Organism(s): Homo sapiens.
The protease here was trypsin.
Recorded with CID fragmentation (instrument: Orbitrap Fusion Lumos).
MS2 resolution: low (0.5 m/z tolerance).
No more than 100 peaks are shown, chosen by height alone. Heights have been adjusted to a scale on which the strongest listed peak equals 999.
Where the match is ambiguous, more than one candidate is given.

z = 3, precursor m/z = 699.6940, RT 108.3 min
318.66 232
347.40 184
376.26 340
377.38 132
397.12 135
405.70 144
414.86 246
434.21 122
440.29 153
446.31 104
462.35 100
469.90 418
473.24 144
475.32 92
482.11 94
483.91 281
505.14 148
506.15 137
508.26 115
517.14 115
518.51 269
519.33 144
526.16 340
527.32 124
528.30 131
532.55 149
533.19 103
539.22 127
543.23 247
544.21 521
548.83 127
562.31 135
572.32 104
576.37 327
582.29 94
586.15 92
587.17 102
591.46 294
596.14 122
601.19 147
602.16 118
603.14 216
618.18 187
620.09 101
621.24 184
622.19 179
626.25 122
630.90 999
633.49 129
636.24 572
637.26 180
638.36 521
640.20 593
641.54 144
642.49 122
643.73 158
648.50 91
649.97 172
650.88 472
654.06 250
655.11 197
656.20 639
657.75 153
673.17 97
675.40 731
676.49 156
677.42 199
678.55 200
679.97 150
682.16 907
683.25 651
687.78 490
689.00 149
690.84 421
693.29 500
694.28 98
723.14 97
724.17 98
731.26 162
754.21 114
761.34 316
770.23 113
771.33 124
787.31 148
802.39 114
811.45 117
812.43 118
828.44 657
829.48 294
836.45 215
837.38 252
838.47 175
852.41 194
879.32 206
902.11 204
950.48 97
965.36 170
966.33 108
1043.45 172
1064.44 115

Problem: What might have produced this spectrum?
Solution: [Acetyl]-AT[Phospho]PLAVNSAASLWGPYK[TMT6plex]
How sure: almost certain

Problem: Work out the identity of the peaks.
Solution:
m/z 376.26: y1+
m/z 505.14: b4+
m/z 539.22: y2+
m/z 544.21: b11-H2O++
m/z 636.24: y3+
m/z 637.26: y3+ isotope
m/z 654.06: b13-H3PO4++
m/z 675.40: b6+ or y4-H2O+
m/z 693.29: y4+
m/z 694.28: y4+ isotope
m/z 761.34: y12++
m/z 902.11: y15++

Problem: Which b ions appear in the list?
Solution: b4.